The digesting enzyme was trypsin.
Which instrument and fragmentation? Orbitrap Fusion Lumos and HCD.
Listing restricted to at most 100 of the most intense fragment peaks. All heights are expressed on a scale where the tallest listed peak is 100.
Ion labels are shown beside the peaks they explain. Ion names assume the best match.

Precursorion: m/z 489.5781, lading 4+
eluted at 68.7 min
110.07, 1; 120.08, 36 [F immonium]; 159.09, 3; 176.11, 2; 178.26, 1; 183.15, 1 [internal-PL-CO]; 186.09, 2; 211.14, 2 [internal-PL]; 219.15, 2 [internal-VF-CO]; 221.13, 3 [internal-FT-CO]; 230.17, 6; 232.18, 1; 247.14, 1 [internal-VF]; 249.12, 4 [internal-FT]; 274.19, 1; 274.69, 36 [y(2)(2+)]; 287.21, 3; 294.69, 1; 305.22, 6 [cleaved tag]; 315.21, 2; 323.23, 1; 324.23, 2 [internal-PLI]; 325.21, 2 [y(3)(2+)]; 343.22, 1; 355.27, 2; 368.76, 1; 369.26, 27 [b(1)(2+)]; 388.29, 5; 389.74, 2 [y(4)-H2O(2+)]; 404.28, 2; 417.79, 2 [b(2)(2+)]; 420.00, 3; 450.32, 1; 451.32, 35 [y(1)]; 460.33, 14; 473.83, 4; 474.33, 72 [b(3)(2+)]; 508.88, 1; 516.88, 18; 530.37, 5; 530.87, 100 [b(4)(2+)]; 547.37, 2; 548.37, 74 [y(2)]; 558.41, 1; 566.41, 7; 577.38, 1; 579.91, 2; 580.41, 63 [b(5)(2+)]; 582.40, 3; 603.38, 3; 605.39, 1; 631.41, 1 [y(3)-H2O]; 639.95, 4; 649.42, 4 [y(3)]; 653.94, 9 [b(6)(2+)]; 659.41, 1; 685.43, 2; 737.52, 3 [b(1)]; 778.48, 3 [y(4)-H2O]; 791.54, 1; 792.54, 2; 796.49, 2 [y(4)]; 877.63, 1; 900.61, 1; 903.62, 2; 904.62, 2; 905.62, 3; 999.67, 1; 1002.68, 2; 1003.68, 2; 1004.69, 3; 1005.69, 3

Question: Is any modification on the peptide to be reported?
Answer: Reportable modification: yes; a TMTpro tag on the N-terminus, a TMTpro tag on K1 and a TMTpro tag on K9.

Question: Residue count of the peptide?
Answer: Length: 9 residues.

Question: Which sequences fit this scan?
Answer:
  (tmtpro)-K(tmtpro)PLIVFTPK(tmtpro), probability 99%

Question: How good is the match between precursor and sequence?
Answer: Taking 489.5773 as the calculated m/z, the error equals +1.6 ppm.